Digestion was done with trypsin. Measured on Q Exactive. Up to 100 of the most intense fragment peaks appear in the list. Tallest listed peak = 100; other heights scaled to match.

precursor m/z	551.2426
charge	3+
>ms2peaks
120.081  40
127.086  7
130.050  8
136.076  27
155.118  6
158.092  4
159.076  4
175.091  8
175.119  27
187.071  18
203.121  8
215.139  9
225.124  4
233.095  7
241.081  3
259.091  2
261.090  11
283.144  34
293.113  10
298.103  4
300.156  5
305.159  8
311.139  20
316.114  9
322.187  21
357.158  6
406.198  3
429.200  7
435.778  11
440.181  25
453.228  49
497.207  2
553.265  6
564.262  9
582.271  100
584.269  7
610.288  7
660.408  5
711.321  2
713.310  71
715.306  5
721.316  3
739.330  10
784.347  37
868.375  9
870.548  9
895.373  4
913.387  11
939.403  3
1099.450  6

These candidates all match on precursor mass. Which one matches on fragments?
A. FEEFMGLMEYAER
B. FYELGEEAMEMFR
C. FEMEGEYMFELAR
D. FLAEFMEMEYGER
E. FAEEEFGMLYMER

Answer: B

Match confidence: 99%
Peaks accounted for:
  175.119 y1
  322.187 y2
  453.228 y3
  582.271 y4
  713.310 y5
  357.158 y5++
  784.347 y6
  913.387 y7
  1099.450 y9
  311.139 b2
  440.181 b3
  553.265 b4
  610.288 b5
  739.330 b6
  868.375 b7
  939.403 b8
  158.092 y1-NH3
  305.159 y2-NH3
  564.262 y4-H2O
  895.373 y7-H2O
  721.316 b6-H2O
  283.144 a2
  159.076 internal-GE-CO
  187.071 internal-GE
  233.095 internal-ME-CO
  241.081 internal-EE-H2O
  259.091 internal-EE
  261.090 internal-ME
  293.113 internal-YE
  298.103 internal-GEE-H2O
  300.156 internal-ELG
  316.114 internal-GEE
  406.198 internal-YEL
  429.200 internal-ELGE
  120.081 Imm-F
  136.076 Imm-Y